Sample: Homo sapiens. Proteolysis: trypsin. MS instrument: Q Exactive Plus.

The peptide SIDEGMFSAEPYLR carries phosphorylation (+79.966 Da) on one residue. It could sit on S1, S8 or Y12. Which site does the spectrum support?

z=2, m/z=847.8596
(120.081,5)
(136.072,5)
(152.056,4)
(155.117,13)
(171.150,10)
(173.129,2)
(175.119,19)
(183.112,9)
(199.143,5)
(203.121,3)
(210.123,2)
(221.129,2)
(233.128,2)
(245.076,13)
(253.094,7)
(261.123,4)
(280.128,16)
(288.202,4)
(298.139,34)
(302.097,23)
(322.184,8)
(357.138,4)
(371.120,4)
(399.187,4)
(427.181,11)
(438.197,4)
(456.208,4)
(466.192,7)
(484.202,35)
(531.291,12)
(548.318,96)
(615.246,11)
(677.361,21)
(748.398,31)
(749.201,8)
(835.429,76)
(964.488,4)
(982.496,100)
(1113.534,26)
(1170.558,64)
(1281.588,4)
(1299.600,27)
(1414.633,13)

The modification must be on S1, not on S8, to fit y7 at 835.429, y8 at 982.496 and y10 at 1170.558. On the basis of y4 at 548.318, y7 at 835.429 and y8 at 982.496, the site that fits is S1, not Y12. Modification site S1, peptide S[+79.9663]IDEGMFSAEPYLR.

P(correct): 99%
Peak labels: immonium F = 120.081, y1 = 175.119, b2-98 = 183.112, internal PY-28 = 233.128, internal DE = 245.076, a2 = 253.094, internal PY = 261.123, y2 = 288.202, b3-98 = 298.139, internal DEG = 302.097, b4-98 = 427.181, b5-98 = 484.202, y4-17 = 531.291, y4 = 548.318, b6-98 = 615.246, y5 = 677.361, y6 = 748.398, y7 = 835.429, y8-18 = 964.488, y8 = 982.496, y9 = 1113.534, y10 = 1170.558, y11-18 = 1281.588, y11 = 1299.600, y12 = 1414.633